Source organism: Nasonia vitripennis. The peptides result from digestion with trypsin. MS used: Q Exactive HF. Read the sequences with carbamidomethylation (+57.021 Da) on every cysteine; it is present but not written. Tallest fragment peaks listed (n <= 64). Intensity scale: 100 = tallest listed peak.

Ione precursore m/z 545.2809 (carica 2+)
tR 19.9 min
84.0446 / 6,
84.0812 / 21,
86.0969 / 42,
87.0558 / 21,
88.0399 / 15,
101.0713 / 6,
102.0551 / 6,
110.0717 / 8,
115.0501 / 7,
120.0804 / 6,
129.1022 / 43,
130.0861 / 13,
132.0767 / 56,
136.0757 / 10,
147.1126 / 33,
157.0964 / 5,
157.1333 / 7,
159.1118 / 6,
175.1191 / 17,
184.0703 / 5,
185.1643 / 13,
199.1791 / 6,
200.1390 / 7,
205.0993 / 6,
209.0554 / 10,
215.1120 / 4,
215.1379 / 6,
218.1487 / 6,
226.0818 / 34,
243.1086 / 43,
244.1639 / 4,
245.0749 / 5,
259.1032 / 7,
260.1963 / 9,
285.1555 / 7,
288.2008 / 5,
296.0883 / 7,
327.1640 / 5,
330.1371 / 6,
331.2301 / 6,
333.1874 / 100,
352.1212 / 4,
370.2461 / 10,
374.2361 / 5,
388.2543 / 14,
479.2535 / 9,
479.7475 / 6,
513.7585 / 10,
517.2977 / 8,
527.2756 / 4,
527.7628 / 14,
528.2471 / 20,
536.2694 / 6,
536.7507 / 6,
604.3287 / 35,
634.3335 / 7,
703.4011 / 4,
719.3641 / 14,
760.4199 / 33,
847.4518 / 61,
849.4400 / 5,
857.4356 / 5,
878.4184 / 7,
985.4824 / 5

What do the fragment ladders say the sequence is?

The 2+ precursor at m/z 545.2809 corresponds to a neutral mass of 1088.547 Da.

y fragments, read from the C-terminus, starting with one water and one proton (19.018):
y1 147.1126: +128.0948 = K
y2 260.1963: +113.0837 = L/I
y3 331.2301: +71.0338 = A
y4 388.2543: +57.0242 = G
y5 517.2977: +129.0434 = E
y6 604.3287: +87.0310 = S
y7 703.4011: +99.0724 = V
y8 760.4199: +57.0188 = G
y9 847.4518: +87.0319 = S
Last y ion to whole peptide (MH+): 242.10 = a mass that would fit N + Q

b series (read from the N-terminus; start 1.007, a proton):
b2 243.1086: +242.1013 = a mass that would fit N + Q
b3 330.1371: +87.0285 = S

The steps fix [gap 242.1013]SGVSEGALK, where a mass stands for residues that they leave open. Read L as L or I.

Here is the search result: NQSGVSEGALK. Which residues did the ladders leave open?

242.1013: NQ, 242.102 by calculation
Whole peptide: calculated 1088.546 Da, measured 1088.547.

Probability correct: 0.99
Identified fragments:
ion	m/z
y1	147.1126
y2	260.1963
y3	331.2301
y4	388.2543
y5	517.2977
y6	604.3287
y7	703.4011
y8	760.4199
y9	847.4518
b2	243.1086
b3	330.1371
y1-H2O	129.1022
y1-NH3	130.0861
y4-H2O	370.2461
y10-H2O++	479.2535
y10-NH3++	479.7475
b2-NH3	226.0818
a1	87.0558
a2	215.1120
precursor-H2O++	536.2694
internal GV	157.0964
Imm-E-H2O	84.0446
Imm-K-NH3	84.0812
Imm-L/I	86.0969
Imm-Q	101.0713
Imm-E	102.0551